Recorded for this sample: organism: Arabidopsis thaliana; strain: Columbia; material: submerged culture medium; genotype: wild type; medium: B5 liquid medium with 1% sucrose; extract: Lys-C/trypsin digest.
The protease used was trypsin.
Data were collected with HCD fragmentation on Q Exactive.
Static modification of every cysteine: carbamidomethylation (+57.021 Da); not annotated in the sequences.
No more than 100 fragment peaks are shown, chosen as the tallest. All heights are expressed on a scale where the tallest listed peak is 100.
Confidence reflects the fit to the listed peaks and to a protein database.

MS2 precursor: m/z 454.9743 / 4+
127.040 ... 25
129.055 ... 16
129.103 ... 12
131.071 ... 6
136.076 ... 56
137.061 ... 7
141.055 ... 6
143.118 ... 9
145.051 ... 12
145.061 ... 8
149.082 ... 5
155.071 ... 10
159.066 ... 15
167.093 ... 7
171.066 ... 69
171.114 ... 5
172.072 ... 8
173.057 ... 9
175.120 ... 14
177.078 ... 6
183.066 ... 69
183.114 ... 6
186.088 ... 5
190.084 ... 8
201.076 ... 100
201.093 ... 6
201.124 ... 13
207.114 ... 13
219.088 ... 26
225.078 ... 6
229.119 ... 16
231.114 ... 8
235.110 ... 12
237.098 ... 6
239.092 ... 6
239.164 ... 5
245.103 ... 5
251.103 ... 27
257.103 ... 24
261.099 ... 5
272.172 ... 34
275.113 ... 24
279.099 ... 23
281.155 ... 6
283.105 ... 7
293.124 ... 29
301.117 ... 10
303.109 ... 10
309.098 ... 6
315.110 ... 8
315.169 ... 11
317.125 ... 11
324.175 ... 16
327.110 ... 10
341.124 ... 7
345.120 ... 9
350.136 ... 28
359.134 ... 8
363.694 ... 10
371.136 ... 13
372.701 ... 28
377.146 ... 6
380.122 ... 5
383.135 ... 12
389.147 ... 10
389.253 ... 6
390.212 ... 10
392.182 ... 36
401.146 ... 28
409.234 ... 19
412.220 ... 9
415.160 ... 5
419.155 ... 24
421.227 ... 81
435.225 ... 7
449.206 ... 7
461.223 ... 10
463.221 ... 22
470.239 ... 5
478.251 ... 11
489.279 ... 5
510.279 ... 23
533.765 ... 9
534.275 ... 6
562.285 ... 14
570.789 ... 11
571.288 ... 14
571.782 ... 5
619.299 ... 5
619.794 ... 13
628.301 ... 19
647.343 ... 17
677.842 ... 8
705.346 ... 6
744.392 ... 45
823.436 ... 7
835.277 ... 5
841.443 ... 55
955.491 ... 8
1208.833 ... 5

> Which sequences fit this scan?
IDYAVDGQNPPHTHPR
Match probability: 99%

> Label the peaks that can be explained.
  136.076 Y immonium
  175.120 y1
  201.124 a2
  229.119 b2
  272.172 y2
  281.155 y7³⁺
  301.117 int DGQ
  315.169 y5-H2O²⁺
  324.175 y5²⁺
  350.136 int DYA
  363.694 y6-H2O²⁺
  372.701 y6²⁺
  392.182 b3
  409.234 y3
  412.220 y7-H2O²⁺
  415.160 int DGQN
  421.227 y7²⁺
  435.225 a4
  449.206 int DYAV
  463.221 b4
  478.251 y8²⁺
  510.279 y4
  533.765 y9-NH3²⁺
  562.285 b5
  570.789 y10²⁺
  571.288 y10²⁺+i
  619.299 y11-H2O²⁺
  619.794 y11-NH3²⁺
  628.301 y11²⁺
  647.343 y5
  677.842 y12²⁺
  744.392 y6
  823.436 y7-H2O
  841.443 y7
  955.491 y8

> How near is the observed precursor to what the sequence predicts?
Error +1.6 ppm vs. calculated m/z 454.9736.

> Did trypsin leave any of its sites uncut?
Missed sites: 0.